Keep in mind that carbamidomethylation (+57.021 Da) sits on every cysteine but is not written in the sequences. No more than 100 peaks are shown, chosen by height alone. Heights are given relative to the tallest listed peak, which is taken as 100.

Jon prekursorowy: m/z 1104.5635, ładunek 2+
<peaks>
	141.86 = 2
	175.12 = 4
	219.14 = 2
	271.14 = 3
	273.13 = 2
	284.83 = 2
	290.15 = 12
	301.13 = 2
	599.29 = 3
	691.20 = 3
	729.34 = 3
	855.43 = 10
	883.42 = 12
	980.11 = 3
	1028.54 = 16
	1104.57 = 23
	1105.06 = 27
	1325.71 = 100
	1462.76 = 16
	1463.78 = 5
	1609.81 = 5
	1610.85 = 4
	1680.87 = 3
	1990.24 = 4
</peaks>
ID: GVNWAAFHPSLPLIASAADDR (highly likely, 90%)
Calculated monoisotopic mass: 2207.1124 Da
Precursor mass error: +0.0 ppm
Bonds covered: 8 of 20
Species: Trichoplusia ni
Observed mass: 2207.112 Da
Residues whose order the peaks leave open: G1-N3, W4-A5, P9-L11, P12-D19
Peaks accounted for:
- y1, 175.12
- y2, 290.15
- y10, 1028.54
- y13, 1325.71
- y14, 1462.76
- y15, 1609.81
- y16, 1680.87
- b3, 271.14
- b6, 599.29
- b8, 883.42
- b7-17, 729.34
- a8, 855.43
- int. NW-28, 273.13
- int. NW, 301.13
- y14+i, 1463.78

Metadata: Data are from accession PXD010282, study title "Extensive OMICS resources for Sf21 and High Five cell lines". The study covers Spodoptera frugiperda and Trichoplusia ni. The sample: strain: High Five; material: cells; extract: tryptic peptides, high pH reversed-phase prefractionated; method: MaxQuant Andromeda peak list, HCD FTMS. Proteolytic enzyme: trypsin. Where isotope peaks gave a fragment's charge, it was converted to its singly charged m/z.